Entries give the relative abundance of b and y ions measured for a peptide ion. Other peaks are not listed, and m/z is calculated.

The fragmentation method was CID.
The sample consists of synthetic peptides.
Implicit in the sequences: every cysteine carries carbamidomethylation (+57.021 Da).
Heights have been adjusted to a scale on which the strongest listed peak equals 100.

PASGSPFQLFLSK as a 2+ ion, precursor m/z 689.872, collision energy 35
234.1448 5 y2
256.1292 6 b3
313.1506 2 b4
347.2289 11 y3
400.1827 17 b5
490.2842 7 y8^2
494.2973 16 y4
497.2354 1 b6
533.8002 2 y9^2
605.8270 4 y11^2
607.3813 10 y5
641.3455 4 y12^2
644.3038 2 b7
735.4399 6 y6
772.3624 4 b8
882.5084 5 y7
885.4465 10 b9
979.5612 100 y8
1032.5149 9 b10
1066.5931 14 y9
1123.6146 17 y10
1145.5990 9 b11
1210.6466 59 y11
1232.6310 4 b12
1281.6837 10 y12

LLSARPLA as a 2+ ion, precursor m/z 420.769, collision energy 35
203.1390 2 y2
227.1754 2 b2
300.1918 18 y3
319.7029 26 b6^2
364.2267 6 y7^2
376.2449 100 b7^2
385.2445 9 b4
456.2929 2 y4
541.3456 24 b5
638.3984 14 b6
727.4461 16 y7
751.4825 9 b7

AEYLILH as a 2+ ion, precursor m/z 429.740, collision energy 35
156.0768 3 y1
201.0870 40 b2
269.1608 6 y2
329.6998 8 y5^2
364.1503 13 b3
382.2449 16 y3
394.2211 1 y6^2
477.2344 8 b4
495.3289 21 y4
590.3184 4 b5
658.3923 100 y5
703.4025 1 b6

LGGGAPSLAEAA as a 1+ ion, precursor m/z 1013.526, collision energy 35
356.1928 2 b5
453.2456 2 b6
474.2558 1 y5
540.2776 6 b7
653.3617 24 b8
658.3406 100 y7
724.3988 29 b9
729.3777 5 y8
786.3992 3 y9
843.4207 14 y10
853.4414 66 b10
900.4421 3 y11
924.4785 99 b11

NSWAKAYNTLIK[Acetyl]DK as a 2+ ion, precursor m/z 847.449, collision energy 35
262.1397 4 y2
388.1616 22 b3
432.2453 27 y3
459.1987 11 b4
545.3293 18 y4
575.2880 2 b10^2
587.2936 7 b5
618.3533 10 y10^2
631.8300 1 b11^2
653.8719 11 y11^2
658.3307 26 b6
716.8828 3 b12^2
746.9116 36 y12^2
759.4611 13 y6
774.3963 8 b13^2
790.4276 15 y13^2
821.3940 16 b7
873.5040 24 y7
935.4370 5 b8
1036.4846 67 b9
1107.6045 100 y9
1149.5687 10 b10
1235.6995 45 y10
1262.6528 21 b11
1306.7366 32 y11
1432.7583 8 b12
1492.8158 2 y12
1547.7853 18 b13

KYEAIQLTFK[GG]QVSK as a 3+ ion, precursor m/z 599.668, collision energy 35
234.1448 34 y2
292.1656 6 b2
303.1683 4 b5^2
333.2133 19 y3
352.2085 8 y5^2
367.1976 25 b6^2
421.2082 9 b3
423.7396 10 b7^2
425.7427 69 y6^2
461.2718 44 y4
474.2635 31 b8^2
476.2665 62 y7^2
492.2453 29 b4
532.8086 32 y8^2
547.7977 5 b9^2
605.3293 47 b5
653.3799 8 y10^2
668.8666 20 b10^2
688.8984 10 y11^2
703.4097 97 y5
732.8959 14 b11^2
733.3879 88 b6
753.4197 38 y12^2
782.4301 65 b12^2
825.9461 50 b13^2
834.9514 99 y13^2
846.4720 61 b7
850.4781 100 y6
947.5197 32 b8
951.5258 67 y7
1064.6099 21 y8
1094.5880 12 b9
1192.6685 3 y9

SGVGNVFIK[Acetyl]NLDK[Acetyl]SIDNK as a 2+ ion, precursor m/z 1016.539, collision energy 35
376.1827 13 y3
415.1936 2 b5
489.2667 8 y4
514.2620 10 b6
576.2988 32 y5
643.8406 17 b12^2
661.3304 5 b7
728.8934 2 b13^2
746.4043 34 y6
759.9117 1 y12^2
774.4145 18 b8
861.4312 38 y7
866.4674 2 y14^2
886.4649 1 b16^2
894.9781 11 y15^2
943.4863 2 b17^2
944.5200 33 b9
973.0231 2 y17^2
974.5153 19 y8
1058.5629 7 b10
1088.5582 76 y9
1171.6470 19 b11
1258.6638 100 y10
1286.6740 22 b12
1371.7478 52 y11
1456.7794 25 b13
1518.8163 79 y12
1543.8115 7 b14
1617.8846 10 y13
1656.8955 9 b15
1731.9276 1 y14
1771.9225 14 b16
1788.9491 1 y15
1885.9655 3 b17

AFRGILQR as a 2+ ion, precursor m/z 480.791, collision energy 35
175.1190 44 y1
219.1128 8 b2
303.1775 10 y2
329.7054 8 b6^2
371.7378 16 y6^2
375.2139 23 b3
393.7347 3 b7^2
416.2616 31 y3
432.2354 6 b4
445.2720 10 y7^2
529.3456 15 y4
545.3195 26 b5
586.3671 100 y5
658.4035 51 b6
742.4683 2 y6
786.4621 67 b7